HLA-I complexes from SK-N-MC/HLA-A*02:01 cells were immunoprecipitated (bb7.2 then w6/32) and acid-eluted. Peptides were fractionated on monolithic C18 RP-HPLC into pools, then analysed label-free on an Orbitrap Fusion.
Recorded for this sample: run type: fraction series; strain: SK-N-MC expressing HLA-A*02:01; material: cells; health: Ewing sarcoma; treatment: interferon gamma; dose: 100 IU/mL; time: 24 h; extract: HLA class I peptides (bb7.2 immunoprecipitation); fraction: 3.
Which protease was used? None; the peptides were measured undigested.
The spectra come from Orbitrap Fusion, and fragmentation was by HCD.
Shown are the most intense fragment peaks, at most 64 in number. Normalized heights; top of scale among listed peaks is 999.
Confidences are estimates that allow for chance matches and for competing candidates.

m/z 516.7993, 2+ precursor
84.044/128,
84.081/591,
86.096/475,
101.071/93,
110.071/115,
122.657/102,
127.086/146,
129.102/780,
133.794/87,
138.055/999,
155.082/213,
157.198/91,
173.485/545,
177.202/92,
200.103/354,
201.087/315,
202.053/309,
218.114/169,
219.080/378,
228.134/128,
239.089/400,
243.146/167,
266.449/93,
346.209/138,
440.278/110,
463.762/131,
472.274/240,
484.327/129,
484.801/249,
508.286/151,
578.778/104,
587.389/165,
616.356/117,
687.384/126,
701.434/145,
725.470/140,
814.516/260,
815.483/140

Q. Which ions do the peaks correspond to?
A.
218.114 → y(2)
346.209 → y(3)
587.389 → y(5)
701.434 → y(6)
814.516 → y(7)
219.080 → b(2)
687.384 → b(6)
815.483 → b(7)
472.274 → b(8)²⁺
200.103 → y(2)-H2O
201.087 → y(2)-NH3
155.082 → b(2)-CH4SO
463.762 → b(8)-NH3²⁺
484.801 → prec-CH4SO²⁺
508.286 → prec-NH3²⁺
484.327 → int. NKLK
84.044 → imm. Q-NH3
84.081 → imm. K-NH3
86.096 → imm. L/I
101.071 → imm. Q

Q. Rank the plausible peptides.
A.
1) AM[Oxidation]INKLKQA | 99%